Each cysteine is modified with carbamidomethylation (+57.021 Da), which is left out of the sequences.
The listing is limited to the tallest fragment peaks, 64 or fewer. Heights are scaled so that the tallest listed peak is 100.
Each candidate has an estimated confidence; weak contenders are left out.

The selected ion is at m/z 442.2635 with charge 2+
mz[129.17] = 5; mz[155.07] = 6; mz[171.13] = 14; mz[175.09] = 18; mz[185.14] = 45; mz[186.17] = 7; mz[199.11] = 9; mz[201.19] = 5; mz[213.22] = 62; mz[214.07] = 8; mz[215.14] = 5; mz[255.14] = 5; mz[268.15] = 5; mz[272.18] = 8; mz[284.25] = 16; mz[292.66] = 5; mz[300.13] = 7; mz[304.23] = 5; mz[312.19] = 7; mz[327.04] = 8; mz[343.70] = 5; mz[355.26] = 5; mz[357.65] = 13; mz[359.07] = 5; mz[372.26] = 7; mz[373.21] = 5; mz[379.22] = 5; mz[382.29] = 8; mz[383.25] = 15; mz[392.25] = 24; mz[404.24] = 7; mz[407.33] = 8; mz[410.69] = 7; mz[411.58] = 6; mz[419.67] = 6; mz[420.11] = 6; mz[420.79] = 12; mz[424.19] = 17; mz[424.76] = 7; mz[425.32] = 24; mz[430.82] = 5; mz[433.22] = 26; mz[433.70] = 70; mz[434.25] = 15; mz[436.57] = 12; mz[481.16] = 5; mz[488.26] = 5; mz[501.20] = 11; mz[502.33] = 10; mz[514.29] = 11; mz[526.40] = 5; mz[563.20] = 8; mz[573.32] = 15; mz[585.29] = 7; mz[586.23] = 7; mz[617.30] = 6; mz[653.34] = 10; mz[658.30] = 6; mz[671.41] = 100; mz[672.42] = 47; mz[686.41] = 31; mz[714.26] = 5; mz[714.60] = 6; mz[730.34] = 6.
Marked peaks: y1-H2O 129.17; a2 185.14; b2 213.22; b3 284.25; y4 372.26; b4 383.25; p-H2O 2+ 433.70; y5 501.20; y7 671.41; y7 13C 672.42
Best match: VIAVEPAGK
ID confidence: 0.95
Mods: none; Chemical formula: C40H70N10O12; Monoisotopic mass: 882.5175 Da; Intensity explained: 43%; Bond coverage: 4 of 8; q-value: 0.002; Neutral mass: 882.512 Da; Order taken from the database: V1-I2, P6-K9

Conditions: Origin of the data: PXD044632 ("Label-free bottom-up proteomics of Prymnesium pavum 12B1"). The sample was sourced from Prymnesium parvum. Recorded for this sample: strain: 12B1; material: lyophilized cell pellet; extract: tryptic peptides (urea/SDS lysate). Digestion enzyme: trypsin. Fragment spectra were generated by CID and measured on Orbitrap Fusion. MS2 resolution: low (0.5 m/z tolerance).